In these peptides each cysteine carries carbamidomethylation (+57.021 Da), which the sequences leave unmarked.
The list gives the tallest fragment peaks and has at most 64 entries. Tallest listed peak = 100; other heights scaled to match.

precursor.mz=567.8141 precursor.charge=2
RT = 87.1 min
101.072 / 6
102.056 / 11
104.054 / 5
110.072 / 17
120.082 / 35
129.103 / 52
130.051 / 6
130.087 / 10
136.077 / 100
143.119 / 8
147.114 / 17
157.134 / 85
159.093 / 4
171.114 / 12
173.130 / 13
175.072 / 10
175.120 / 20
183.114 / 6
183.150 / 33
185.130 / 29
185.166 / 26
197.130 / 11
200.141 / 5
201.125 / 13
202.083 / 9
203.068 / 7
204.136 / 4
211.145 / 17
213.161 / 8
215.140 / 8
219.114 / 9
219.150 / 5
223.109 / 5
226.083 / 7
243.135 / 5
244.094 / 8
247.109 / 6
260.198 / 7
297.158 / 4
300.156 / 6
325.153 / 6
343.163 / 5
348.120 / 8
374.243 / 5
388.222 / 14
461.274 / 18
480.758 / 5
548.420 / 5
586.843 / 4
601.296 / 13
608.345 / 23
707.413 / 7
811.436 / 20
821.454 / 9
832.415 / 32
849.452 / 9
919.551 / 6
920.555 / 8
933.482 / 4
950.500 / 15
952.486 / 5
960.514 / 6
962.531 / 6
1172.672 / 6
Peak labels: 102.06 Imm-E; 120.08 Imm-F; 129.10 y1-H2O+; 130.09 y1-NH3+; 147.11 y1+; 157.13 a2+; 185.13 b2+; 260.20 y2+; 325.15 ENV-H2O internal; 343.16 ENV internal; 374.24 y3+; 461.27 y4+; 608.35 y5+; 707.41 y6+; 821.45 y7+; 933.48 y8-NH3+; 950.50 y8+
Shortlist:
- AIENVFSNIK (confident)
Modified residues: none
Elemental formula: C51H83N13O16
Precursor error: +4.9 ppm
Intensity explained: 38%
Bond coverage: 8 of 9
Protein match: serine C-palmitoyltransferase (CAALFM_CR08640CA, Q5A325)
Location: 563-572

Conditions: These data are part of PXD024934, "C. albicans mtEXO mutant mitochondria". The sample is from Candida albicans. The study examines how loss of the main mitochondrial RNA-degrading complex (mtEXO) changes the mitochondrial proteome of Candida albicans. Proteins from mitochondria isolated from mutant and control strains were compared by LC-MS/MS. enzyme=trypsin. MS/MS on LTQ Orbitrap Elite, fragmentation by HCD.